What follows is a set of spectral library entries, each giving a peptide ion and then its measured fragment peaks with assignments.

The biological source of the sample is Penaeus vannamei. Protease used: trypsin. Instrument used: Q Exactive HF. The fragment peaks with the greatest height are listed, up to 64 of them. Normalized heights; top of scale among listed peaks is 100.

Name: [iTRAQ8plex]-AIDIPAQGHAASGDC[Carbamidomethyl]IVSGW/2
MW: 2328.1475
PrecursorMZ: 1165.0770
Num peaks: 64
110.072 9 immonium H
138.055 3
139.087 4
141.093 14
147.110 13
149.117 4
159.104 4
201.183 4
203.184 14
205.097 4 y1
205.190 5
221.194 10
223.201 3
246.128 3 int(C[Carbamidomethyl]I-CO)
262.118 5 y2
263.104 3
274.122 4 int(C[Carbamidomethyl]I)
305.206 8
348.249 5
375.244 3
376.243 50
451.313 3
461.335 3 a2
463.244 3
489.327 17 b2
491.237 4 int(PAQGH)
505.286 8
562.274 6 int(PAQGHA)
590.340 10
603.355 5
604.353 100
604.839 5
633.311 5
639.856 18 b10++
663.373 3
675.378 16 b11++
689.443 6
691.367 14
709.886 5 b12-H2O++
717.440 45 b4
718.891 5 b12++
747.405 3 b13++
804.451 23
804.915 16 b14++
839.427 12
870.935 13
876.426 3
884.931 23 b15++
885.411 12
892.391 5
895.971 6
903.520 28
927.480 7
941.473 9 b16++
991.010 5 b17++
1013.591 8 b7
1052.415 4
1070.611 7 b8
1101.626 3
1207.671 7 b9
1264.582 3
1278.709 4 b10
1349.746 3 b11
1612.712 5 y16
Confidence: confident

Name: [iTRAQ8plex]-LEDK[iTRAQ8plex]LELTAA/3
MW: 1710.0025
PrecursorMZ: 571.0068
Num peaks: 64
101.071 6
102.055 17 immonium E
110.072 15
136.076 24
141.092 9
143.100 10
143.109 7
145.099 30
146.096 9
147.110 7
153.108 12
157.097 9
158.081 42
159.091 16
159.104 7
160.087 16
161.092 27 y2
163.097 6
163.111 10
166.086 11
173.092 24
175.120 9
197.128 14
201.182 30
203.183 11
215.139 17
219.193 37
221.193 11
225.123 11
243.134 18
245.164 10
249.159 26
253.079 15
262.138 7 y3
277.117 26
277.154 15
305.209 31 tag ion
308.159 10
326.168 6
353.185 17
362.232 7
365.891 6
376.243 8
388.282 6
418.294 23 b1
451.314 27
526.329 6
547.334 24 b2
547.835 100 b4++
590.379 14
603.876 7
604.376 66 b5++
654.897 13
662.362 19 b3
668.398 12
668.897 97 b6++
674.398 6
675.417 6
679.392 13
725.442 17 b7++
766.960 25 b8-H2O++
790.455 9 int(EDK[iTRAQ8plex]L)
837.422 13
1032.571 7
Confidence: confident

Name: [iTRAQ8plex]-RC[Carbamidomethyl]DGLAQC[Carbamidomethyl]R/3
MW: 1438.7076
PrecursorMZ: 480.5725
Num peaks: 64
110.072 42
112.087 23 immonium R-NH3
133.043 21 immonium C(cam)
139.087 18
141.093 34
143.100 15
145.100 19
147.110 32
149.117 15
153.107 27
157.097 19
158.093 15 y1-NH3
159.104 36
160.088 23
163.111 17
175.119 56 y1
201.182 32
203.184 56
205.190 29
219.192 19
221.195 50
223.201 18
231.158 19 b1++
305.208 24
318.122 13 y2-NH3
320.180 14
321.201 33
322.200 18
323.216 49
332.694 24
368.686 89 b3++
374.202 24
386.215 33
395.749 13
397.197 18 b4++
427.801 88
428.797 100
439.742 23
444.283 20
448.290 48
451.317 17
453.740 30 b5++
463.208 19 y3
470.803 26
471.297 25
489.258 25 b6++
534.245 45 y4
542.304 12
553.288 13 b7++
570.313 14
591.370 12
636.386 16
637.389 20
638.390 26
639.379 12
646.302 22
647.306 32
653.410 13
654.411 31
655.387 14
704.353 48 y6
710.493 13
812.512 20
816.507 28
Confidence: confident